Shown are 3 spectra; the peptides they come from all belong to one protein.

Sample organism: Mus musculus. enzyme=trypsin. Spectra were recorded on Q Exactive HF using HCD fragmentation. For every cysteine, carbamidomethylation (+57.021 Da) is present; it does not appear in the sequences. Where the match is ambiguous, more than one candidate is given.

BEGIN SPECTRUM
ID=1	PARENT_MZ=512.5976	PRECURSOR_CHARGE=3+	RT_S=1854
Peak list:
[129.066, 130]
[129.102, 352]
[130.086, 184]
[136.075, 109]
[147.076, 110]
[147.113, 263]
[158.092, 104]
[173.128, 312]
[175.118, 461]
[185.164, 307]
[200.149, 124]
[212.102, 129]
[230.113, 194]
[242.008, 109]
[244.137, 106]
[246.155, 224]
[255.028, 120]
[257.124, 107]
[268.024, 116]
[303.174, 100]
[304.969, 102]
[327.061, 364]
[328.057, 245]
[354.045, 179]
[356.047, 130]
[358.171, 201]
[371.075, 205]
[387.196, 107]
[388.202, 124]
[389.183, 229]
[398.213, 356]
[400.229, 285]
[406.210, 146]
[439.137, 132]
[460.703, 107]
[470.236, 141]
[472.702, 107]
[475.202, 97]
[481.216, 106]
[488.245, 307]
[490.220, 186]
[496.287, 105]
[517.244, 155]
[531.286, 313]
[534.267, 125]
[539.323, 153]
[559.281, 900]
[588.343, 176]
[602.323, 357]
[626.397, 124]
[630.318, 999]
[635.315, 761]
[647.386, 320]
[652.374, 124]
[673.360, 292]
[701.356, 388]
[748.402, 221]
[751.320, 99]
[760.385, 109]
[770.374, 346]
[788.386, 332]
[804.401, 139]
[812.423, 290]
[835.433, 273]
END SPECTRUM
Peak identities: y1 +K 147.113, y3 +QM 406.210, y4 +Q 534.267, y5 +T 635.315, y6 +L 748.402, y7 +S 835.433, b3 +RTE 387.196, b4 +T 488.245, b5 +A 559.281, b6 +A 630.318, b7 +A 701.356, b8 +S 788.386, y1-H2O 129.102, y1-NH3 130.086, y3-H2O 388.202, y3-NH3 389.183, y4-NH3 517.244, b4-H2O 470.236, b8-H2O 770.374, a5 531.286, a6 602.323, a7 673.360, int(TQ-H2O) 212.102, int(TQ) 230.113, int(QQ) 257.124, int(TQQ) 358.171
Peptide candidates: {"RTETAAASLTQQMK": 0.99}

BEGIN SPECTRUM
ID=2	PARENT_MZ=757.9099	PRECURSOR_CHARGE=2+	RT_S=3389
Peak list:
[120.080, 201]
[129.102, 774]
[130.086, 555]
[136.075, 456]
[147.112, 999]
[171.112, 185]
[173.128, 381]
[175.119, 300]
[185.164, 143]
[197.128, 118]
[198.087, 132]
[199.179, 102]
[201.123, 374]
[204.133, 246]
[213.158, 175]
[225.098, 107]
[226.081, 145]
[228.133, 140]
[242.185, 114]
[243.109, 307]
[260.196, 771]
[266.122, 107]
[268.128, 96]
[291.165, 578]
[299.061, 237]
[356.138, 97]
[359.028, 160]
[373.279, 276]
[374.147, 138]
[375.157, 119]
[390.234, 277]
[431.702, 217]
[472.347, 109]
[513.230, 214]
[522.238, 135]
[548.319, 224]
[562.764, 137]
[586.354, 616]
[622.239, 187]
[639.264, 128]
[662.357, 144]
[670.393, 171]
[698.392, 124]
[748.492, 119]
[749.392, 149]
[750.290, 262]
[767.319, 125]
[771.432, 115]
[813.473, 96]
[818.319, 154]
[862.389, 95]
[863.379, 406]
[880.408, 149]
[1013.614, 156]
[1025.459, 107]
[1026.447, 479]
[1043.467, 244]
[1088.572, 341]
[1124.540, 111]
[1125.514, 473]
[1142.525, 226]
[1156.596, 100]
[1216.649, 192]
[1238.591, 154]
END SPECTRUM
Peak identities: y1 +K 147.112, y2 +L 260.196, y3 +I 373.279, y4 +V 472.347, y6 +LY 748.492, y8 +HQ 1013.614, b2 +QN 243.109, b3 +M 374.147, b5 +QH 639.264, b6 +Q 767.319, b7 +L 880.408, b8 +Y 1043.467, b8++ 522.238, b9 +V 1142.525, y1-H2O 129.102, y1-NH3 130.086, y2-H2O 242.185, b2-H2O 225.098, b2-NH3 226.081, b3-H2O 356.138, b5-NH3 622.239, b6-NH3 750.290, b6-H2O++ 375.157, b7-H2O 862.389, b7-NH3 863.379, b7-H2O++ 431.702, b8-H2O 1025.459, b8-NH3 1026.447, b8-H2O++ 513.230, b9-NH3 1125.514, b9-H2O++ 562.764, b10-NH3 1238.591, precursor-NH3++ 749.392, int(VI-CO) 185.164, int(VI) 213.158, int(QH) 266.122, imm Y 136.075
Peptide candidates: {"QNMQHQLYVILK": 0.99}

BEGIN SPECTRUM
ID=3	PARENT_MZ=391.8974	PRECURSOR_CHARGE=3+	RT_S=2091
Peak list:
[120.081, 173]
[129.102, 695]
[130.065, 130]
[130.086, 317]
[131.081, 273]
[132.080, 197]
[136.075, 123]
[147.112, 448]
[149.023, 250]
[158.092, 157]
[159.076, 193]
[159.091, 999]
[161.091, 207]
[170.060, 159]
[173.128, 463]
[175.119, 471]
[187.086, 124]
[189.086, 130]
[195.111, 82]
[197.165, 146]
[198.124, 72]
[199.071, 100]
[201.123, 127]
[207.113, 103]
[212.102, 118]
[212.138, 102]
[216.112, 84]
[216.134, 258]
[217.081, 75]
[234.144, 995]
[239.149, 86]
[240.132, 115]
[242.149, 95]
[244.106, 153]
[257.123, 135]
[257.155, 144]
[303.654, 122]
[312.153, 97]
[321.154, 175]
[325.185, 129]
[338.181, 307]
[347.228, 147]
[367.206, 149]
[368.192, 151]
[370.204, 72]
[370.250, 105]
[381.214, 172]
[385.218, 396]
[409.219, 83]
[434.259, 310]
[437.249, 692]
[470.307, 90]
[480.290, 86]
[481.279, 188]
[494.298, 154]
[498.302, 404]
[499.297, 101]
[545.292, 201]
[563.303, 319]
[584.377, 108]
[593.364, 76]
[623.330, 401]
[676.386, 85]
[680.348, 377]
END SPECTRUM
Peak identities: y1 +K 147.112, y2 +S 234.144, y3 +L 347.228, y4 +S 434.259, y5 +E 563.303, y6 +L 676.386, b3 +KQQ 385.218, b4 +L 498.302, y1-H2O 129.102, y1-NH3 130.086, y2-H2O 216.134, y5-H2O 545.292, b2-H2O 239.149, b2-NH3 240.132, b2-H2O++ 120.081, b3-H2O 367.206, b3-NH3 368.192, b4-H2O 480.290, b4-NH3 481.279, a4 470.307
Peptide candidates: {"KQQLLESLSK": 0.99}

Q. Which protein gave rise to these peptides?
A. Centrosomal protein of 55 kDa (Cep55, Q8BT07).

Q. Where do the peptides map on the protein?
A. KQQLLESLSK (114-123), RTETAAASLTQQMK (208-221), QNMQHQLYVILK (370-381).

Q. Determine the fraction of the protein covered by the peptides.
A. 36 of the 462 residues, or 8%.